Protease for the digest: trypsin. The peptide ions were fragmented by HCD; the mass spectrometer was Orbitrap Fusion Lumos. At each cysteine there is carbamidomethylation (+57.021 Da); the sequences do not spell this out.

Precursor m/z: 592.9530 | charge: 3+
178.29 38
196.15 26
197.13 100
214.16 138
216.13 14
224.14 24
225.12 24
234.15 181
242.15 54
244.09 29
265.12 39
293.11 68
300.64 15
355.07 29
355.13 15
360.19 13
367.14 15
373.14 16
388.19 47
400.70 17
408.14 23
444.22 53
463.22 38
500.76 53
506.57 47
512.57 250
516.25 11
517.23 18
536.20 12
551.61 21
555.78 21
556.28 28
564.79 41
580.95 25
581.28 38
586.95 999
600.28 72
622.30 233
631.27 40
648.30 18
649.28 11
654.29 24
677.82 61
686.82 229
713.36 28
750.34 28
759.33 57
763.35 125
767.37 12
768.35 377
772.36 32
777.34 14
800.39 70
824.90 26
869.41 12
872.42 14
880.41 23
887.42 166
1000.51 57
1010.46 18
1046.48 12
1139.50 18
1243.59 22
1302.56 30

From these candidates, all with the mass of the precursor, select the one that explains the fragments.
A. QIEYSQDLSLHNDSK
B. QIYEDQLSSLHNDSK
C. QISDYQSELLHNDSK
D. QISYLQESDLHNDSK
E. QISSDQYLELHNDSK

B
Matches among the b and y ions: 13 for A, 21 for B, 10 for C, 9 for D and 9 for E.

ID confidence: firm, 99%
Fragment ions:
mz,ion
214.16,a2
216.13,y2-H2O
224.14,b2-H2O
225.12,b2-NH3
234.15,y2
242.15,b2
244.09,internal DQ
265.12,internal YE-CO
293.11,internal YE
300.64,y5 2+
355.13,internal EDQ-H2O
367.14,internal HND
373.14,internal EDQ
388.19,b3-NH3
400.70,y7 2+
408.14,internal YED
444.22,y8 2+
463.22,y4
500.76,y9 2+
512.57,y13 3+
516.25,b4-H2O
517.23,b4-NH3
536.20,internal YEDQ
555.78,y10-H2O 2+
556.28,y10-NH3 2+
564.79,y10 2+
586.95,precursor-H2O 3+
600.28,y5
622.30,y11 2+
631.27,b5-H2O
649.28,b5
677.82,y12-H2O 2+
686.82,y12 2+
713.36,y6
759.33,b6-H2O
763.35,b13-H2O 2+
768.35,y13 2+
772.36,b13 2+
777.34,b6
800.39,y7
824.90,y14 2+
869.41,y8-H2O
872.42,b7-H2O
887.42,y8
1000.51,y9
1046.48,b9-H2O
1243.59,y11